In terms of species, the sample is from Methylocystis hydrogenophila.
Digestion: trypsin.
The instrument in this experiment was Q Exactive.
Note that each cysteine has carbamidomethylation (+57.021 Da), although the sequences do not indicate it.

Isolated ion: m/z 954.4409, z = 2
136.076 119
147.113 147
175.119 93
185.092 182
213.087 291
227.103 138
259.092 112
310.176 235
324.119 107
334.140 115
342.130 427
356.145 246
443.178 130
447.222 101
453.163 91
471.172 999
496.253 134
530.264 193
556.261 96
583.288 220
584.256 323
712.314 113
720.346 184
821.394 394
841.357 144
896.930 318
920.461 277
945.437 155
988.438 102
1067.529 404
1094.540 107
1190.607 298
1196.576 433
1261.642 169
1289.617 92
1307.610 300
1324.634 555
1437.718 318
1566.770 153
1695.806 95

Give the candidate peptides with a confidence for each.
#1 DPEEIQEFVTHSWYK - 0.99

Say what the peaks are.
471.17: b4 | 1324.63: y10 | 1196.58: y9 | 342.13: b3 | 1067.53: y8 | 821.39: y6 | 584.26: b5 | 896.93: y14++ | 1437.72: y11 | 213.09: b2 | 920.46: y7 | 356.15: internal PEE | 310.18: y2 | 583.29: y4 | 720.35: y5 | 185.09: a2 | 945.44: prec-H2O++ | 1566.77: y12 | 147.11: y1 | 841.36: b7 | 227.10: internal PE | 496.25: y3 | 443.18: a4 | 136.08: imm(Y) | 712.31: b6 | 259.09: internal EE | 324.12: b3-H2O | 556.26: a5 | 1695.81: y13 | 453.16: b4-H2O

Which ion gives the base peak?
The ion observed at m/z 471.172 is b4. It represents the first 4 residues (DPEE), charge 1+.

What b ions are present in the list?
b2, b3, b4, b5, b6 and b7.